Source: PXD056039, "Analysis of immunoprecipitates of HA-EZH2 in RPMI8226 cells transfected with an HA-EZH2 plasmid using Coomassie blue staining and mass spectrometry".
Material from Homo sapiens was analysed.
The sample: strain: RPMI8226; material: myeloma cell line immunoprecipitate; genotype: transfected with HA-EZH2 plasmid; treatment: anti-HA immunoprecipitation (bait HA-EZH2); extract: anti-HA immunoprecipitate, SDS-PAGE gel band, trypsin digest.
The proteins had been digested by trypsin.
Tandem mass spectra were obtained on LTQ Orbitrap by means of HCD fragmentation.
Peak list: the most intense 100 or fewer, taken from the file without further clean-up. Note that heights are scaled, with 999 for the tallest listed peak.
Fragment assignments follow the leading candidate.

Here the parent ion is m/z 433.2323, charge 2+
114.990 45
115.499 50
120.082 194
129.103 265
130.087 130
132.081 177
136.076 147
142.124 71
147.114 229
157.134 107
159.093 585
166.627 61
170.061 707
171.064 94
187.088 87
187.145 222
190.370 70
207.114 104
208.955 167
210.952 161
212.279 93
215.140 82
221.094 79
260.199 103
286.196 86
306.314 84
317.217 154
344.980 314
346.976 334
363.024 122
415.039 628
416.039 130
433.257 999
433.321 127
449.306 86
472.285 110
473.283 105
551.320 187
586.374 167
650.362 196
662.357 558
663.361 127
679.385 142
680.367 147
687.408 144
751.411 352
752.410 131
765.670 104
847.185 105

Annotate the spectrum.
147.114	y1+
260.199	y2+
317.217	y3+
551.320	y5+
679.385	y6+
129.103	y1-H2O+
130.087	y1-NH3+
662.357	y6-NH3+
136.076	imm Y
159.093	imm W
663.361	y6-NH3+ isotope

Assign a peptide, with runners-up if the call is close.
WQAYGLK, probability 0.99

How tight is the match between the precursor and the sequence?
Theoretical m/z 433.2320; mass error +0.8 ppm.

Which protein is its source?
Nucleic acid dioxygenase ALKBH1 (ALKBH1, Q13686), residues 88 to 94.